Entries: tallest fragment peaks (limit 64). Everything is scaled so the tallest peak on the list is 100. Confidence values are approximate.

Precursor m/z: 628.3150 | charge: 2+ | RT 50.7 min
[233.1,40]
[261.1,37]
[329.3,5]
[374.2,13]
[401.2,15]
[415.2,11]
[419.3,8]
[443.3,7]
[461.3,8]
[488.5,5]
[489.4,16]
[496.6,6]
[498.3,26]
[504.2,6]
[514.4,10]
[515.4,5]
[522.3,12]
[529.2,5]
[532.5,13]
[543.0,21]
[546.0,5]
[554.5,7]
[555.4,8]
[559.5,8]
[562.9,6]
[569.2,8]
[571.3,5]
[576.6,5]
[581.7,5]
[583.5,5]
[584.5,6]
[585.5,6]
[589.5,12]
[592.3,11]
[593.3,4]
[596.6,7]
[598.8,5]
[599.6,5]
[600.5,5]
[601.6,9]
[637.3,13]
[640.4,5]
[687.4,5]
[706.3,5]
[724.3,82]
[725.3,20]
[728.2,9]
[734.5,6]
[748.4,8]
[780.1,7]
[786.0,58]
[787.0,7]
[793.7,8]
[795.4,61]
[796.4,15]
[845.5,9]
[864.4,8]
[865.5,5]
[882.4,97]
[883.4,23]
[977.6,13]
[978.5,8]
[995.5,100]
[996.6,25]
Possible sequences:
* FLLSASDNSSSK (prob. 99%)
Modifications: none; Formula: C53H86N14O21; Calculated monoisotopic mass: 1254.6092 Da; Explained intensity: 66%; Cleavages seen: 6 of 11; Measured neutral mass: 1254.615 Da
What each peak is:
* 233.1 = a2+
* 261.1 = b2+
* 374.2 = b3+
* 443.3 = b4-H2O+
* 461.3 = b4+
* 489.4 = y10-H2O++
* 498.3 = y10++
* 514.4 = b5-H2O+
* 522.3 = y5+
* 532.5 = b5+
* 637.3 = y6+
* 706.3 = y7-H2O+
* 724.3 = y7+
* 725.3 = y7+ isotope
* 734.5 = b7+
* 795.4 = y8+
* 796.4 = y8+ isotope
* 864.4 = y9-H2O+
* 865.5 = y9-H2O+ isotope
* 882.4 = y9+
* 883.4 = y9+ isotope
* 977.6 = y10-H2O+
* 995.5 = y10+
* 996.6 = y10+ isotope

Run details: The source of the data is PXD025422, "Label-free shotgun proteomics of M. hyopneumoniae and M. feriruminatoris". The study covers Mesomycoplasma hyopneumoniae 232 and Mycoplasma feriruminatoris. Experimental condition: strain: 232; material: cells; medium: Hayflick medium without glucose with 0.5% sodium pyruvate; time: 48 h growth. Enzyme: trypsin. MS/MS on LTQ Orbitrap Velos, fragmentation by CID. Fragment masses are of low resolution, good to about 0.5 m/z.